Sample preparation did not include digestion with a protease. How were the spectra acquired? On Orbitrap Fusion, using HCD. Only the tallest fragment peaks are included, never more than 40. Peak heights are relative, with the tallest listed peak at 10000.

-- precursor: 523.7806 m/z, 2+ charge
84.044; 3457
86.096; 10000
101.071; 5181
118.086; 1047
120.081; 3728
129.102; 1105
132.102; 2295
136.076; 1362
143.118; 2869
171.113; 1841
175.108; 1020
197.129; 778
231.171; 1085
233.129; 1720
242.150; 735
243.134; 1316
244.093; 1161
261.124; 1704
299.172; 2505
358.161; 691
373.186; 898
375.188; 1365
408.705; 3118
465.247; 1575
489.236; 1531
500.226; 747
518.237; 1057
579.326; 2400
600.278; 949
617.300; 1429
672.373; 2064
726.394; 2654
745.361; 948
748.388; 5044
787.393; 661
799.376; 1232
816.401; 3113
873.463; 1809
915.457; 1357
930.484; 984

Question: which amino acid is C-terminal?
That is leucine or isoleucine (L/I).

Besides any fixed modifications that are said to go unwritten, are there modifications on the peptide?
No.

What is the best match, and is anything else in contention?
#1 GLQPYLDQI, very strong

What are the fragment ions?
132.102,y1
375.188,y3
748.388,y6
171.113,b2
299.172,b3
672.373,b6
787.393,b7
915.457,b8
242.150,y2-18
243.134,y2-17
358.161,y3-17
143.118,a2
233.129,int. PY-28
244.093,int. DQ
261.124,int. PY
489.236,int. PYLD
84.044,Q-17 immonium
86.096,L/I immonium
101.071,Q immonium
136.076,Y immonium
Probable second peptide in the scan: RLPPDFFGV, 2+, precursor 524.29. Ions: y1 118.086, y2 175.108, b5 579.326, b6 726.394, b7 873.463, b8 930.484